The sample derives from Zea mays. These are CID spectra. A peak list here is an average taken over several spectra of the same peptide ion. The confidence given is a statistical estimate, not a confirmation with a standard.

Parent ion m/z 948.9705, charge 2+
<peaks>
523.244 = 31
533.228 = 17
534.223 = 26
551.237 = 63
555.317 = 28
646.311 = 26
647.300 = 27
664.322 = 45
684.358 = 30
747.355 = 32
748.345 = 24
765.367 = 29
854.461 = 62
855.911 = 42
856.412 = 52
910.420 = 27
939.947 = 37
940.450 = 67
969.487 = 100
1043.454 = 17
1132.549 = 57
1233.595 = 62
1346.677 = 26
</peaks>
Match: SVSNYLTYN[Deamidated]GLEGTHIK (0.99)
Modifications: deamidation on N9
Elemental formula: C84H129N21O29
Annotated peaks:
<peaks>
523.244 = 31 (a5)
533.228 = 17 (b5-H2O)
534.223 = 26 (?)
551.237 = 63 (b5)
555.317 = 28 (y5)
646.311 = 26 (b6-H2O)
647.300 = 27 (b6-NH3)
664.322 = 45 (b6)
684.358 = 30 (y6)
747.355 = 32 (b7-H2O)
748.345 = 24 (b7-NH3)
765.367 = 29 (b7)
854.461 = 62 (y8)
855.911 = 42 (y15 2+)
856.412 = 52 (y15 2+ M+1)
910.420 = 27 (b8-H2O)
939.947 = 37 (precursor-H2O 2+)
940.450 = 67 (precursor-NH3 2+)
969.487 = 100 (y9)
1043.454 = 17 (b9)
1132.549 = 57 (y10)
1233.595 = 62 (y11)
1346.677 = 26 (y12)
</peaks>